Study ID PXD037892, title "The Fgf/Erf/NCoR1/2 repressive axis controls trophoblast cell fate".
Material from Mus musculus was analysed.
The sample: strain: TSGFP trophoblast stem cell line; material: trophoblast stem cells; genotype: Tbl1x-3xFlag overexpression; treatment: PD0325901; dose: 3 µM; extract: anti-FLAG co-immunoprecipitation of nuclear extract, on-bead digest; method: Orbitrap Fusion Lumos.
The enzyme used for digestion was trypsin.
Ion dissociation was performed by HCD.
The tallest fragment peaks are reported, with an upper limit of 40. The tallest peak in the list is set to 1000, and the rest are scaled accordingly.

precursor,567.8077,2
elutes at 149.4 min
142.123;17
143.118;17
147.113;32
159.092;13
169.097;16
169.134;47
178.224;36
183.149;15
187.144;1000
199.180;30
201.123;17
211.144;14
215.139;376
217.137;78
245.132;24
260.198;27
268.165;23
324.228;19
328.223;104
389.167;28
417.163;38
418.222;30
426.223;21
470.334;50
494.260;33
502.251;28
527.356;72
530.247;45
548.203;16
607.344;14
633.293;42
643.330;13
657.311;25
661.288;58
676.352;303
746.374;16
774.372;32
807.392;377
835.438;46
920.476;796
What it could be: {"TILMC[Methylthio]GPLIK": "99%"}
Molecular formula: C50H91N11O12S3
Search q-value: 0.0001
Species: Mus musculus
Neutral mass: 1133.601 Da
Interpreted peaks: 147.113: y1 | 183.149: internal PL-CO | 187.144: a2 | 211.144: internal PL | 215.139: b2 | 217.137: internal LM-CO | 245.132: internal LM | 260.198: y2 | 268.165: internal GPL | 324.228: internal PLI | 328.223: b3 | 417.163: internal C[Methylthio]GPL | 470.334: y4 | 527.356: y5 | 676.352: y6 | 807.392: y7 | 920.476: y8